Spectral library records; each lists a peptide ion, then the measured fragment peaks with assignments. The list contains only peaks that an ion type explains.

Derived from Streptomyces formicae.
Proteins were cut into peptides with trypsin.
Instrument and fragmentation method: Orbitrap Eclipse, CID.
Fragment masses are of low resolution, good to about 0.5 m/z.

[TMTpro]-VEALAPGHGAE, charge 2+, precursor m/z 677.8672
404.23 19 b1+
413.17 66 y4+
533.31 39 b2+
540.34 266 b8++
549.24 56 y6-H2O+
567.24 737 y6+
568.81 247 b9++
604.37 494 b3+
638.34 88 y7+
668.90 534 parent-H2O++
717.46 165 b4+
788.49 999 b5+
789.42 92 b5+ iso1
822.37 23 y9+
942.58 95 b7+
Estimated confidence: high

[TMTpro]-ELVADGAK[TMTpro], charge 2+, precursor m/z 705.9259
406.27 39 a1+
434.23 240 b1+
451.31 196 y1+
519.38 48 a2+
522.42 37 y2+
547.34 238 b2+
579.35 999 y3+
580.36 51 y3+ iso1
646.44 420 b3+
647.30 58 b3+ iso1
694.46 150 y4+
696.87 162 parent-H2O++
717.47 102 b4+
765.46 443 y5+
766.49 39 y5+ iso1
832.44 993 b5+
833.29 87 b5+ iso1
864.49 192 y6+
889.52 45 b6+
960.50 164 b7+
977.54 207 y7+
Estimated confidence: high

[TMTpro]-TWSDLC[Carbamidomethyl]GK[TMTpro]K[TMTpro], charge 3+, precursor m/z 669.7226
406.26 106 b1+
451.29 193 y1+
470.83 96 y3++
607.38 999 y5++
778.90 237 b8++
794.39 631 b4+
795.42 157 b4+ iso1
801.37 247 y8++
889.48 301 b5-H2O+
907.47 77 b5+
Estimated confidence: high